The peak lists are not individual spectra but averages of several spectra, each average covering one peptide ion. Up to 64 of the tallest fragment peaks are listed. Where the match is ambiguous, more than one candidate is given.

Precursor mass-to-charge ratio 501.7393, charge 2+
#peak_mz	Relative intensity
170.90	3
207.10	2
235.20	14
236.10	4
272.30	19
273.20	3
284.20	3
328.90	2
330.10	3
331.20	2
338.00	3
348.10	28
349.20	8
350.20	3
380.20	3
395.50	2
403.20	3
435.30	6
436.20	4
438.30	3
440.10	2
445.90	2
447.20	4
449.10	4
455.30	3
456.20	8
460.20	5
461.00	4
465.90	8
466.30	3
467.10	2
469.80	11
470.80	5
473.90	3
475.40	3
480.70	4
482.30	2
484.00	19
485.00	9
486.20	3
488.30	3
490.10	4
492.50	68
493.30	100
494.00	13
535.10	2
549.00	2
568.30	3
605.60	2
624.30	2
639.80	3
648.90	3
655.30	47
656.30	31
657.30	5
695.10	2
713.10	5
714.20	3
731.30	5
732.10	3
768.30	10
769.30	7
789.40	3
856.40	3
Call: M[+15.9949]SLYGYPR (confident, 99%)
Mods: oxidation on M1
Elemental formula: C45H67N11O13S
Monoisotopic mass: 1001.4641 Da
Explained intensity: 25%
Bond coverage: 4 of 7
Organism: Escherichia coli
Order not fixed by the main ion series: M1-S2, Y4-G5, P7-R8
Matched peaks:
a2: 207.10
b2: 235.20
y2: 272.30
b3-H2O: 330.10
b3: 348.10
y3: 435.30
b5: 568.30
y5: 655.30
b6: 731.30
y6: 768.30

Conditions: Organism(s): Escherichia coli. Peptides were fragmented with CID. Expect fragment mass errors of up to 0.5 m/z.